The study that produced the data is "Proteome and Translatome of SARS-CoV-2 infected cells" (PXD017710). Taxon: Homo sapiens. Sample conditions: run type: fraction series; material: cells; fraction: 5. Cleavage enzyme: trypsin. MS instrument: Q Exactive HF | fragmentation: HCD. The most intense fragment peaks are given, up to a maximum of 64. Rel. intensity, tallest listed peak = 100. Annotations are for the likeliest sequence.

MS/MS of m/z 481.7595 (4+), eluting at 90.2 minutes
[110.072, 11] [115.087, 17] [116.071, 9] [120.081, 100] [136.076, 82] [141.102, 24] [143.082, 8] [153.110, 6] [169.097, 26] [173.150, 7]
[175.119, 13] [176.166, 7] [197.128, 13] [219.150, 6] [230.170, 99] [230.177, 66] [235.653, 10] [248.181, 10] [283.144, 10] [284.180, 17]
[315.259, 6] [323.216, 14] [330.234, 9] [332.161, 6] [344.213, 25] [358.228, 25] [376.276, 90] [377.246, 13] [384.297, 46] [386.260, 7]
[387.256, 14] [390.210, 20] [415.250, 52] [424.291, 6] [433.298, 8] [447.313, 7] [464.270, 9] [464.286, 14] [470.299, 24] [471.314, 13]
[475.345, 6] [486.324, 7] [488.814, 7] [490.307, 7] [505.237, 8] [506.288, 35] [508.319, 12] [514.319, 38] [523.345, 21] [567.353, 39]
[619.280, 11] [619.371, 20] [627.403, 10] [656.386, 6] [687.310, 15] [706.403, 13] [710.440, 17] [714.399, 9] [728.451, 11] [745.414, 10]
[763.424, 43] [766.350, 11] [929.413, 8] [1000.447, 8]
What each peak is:
120.08 imm. F
136.08 imm. Y
175.12 y1
230.17 whole tag
332.16 int. PAY
344.21 b1
387.26 a2
390.21 y3
415.25 b2
486.32 a3
505.24 y4
514.32 b3
619.28 y5
627.40 b4
710.44 b5-18
728.45 b5
766.35 y6
929.41 y7
1000.45 y8
Interpretation: [+229.1629]-NAVITVPAYFNDSQR (almost certain, 99%)
Mods: a TMT 6/10/11-plex tag on the N-terminus
Molecular formula: C83[13C]4H135N22[15N]O26
Theoretical neutral mass: 1923.0053 Da
Mass error: +1.9 ppm
Matched intensity: 41%
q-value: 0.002
Measured neutral mass: 1923.009 Da